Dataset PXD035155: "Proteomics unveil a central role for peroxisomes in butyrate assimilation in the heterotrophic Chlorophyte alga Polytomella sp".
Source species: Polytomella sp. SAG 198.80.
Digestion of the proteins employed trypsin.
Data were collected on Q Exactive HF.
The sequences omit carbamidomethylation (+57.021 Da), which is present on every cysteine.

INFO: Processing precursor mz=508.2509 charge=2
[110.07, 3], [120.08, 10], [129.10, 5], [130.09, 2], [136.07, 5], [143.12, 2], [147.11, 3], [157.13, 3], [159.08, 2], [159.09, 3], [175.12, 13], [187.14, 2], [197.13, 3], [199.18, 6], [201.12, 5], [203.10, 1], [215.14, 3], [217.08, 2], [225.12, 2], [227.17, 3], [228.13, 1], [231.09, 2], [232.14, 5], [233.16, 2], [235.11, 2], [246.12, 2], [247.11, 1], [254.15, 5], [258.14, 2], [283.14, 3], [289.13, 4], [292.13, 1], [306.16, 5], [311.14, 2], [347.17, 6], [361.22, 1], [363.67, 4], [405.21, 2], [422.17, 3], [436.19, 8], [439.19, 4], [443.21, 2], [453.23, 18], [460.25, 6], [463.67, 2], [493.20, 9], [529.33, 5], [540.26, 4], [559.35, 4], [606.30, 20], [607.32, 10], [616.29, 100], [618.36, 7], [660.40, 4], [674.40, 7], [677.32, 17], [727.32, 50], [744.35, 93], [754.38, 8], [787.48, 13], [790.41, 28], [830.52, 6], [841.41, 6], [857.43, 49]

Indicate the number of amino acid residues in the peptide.
8 residues in total.

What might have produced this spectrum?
{"GTLQYFMR": "99%"}

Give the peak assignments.
175.12 [y1]; 306.16 [y2]; 453.23 [y3]; 616.29 [y4]; 744.35 [y5]; 857.43 [y6]; 159.08 [b2]; 289.13 [y2-NH3]; 436.19 [y3-NH3]; 727.32 [y5-NH3]; 254.15 [b3-H2O]; 187.14 [int TL-CO]; 197.13 [int TL-H2O]; 215.14 [int TL]; 283.14 [int YF-CO]; 292.13 [int QY]; 311.14 [int YF]; 405.21 [int LQY]; 439.19 [int QYF]; 120.08 [immonium F]; 136.07 [immonium Y]

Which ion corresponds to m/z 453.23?
What appears at m/z 453.23 is y3, namely the last 3 residues (FMR), charge 1+.

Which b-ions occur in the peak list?
b2.

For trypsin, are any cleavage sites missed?
No, none.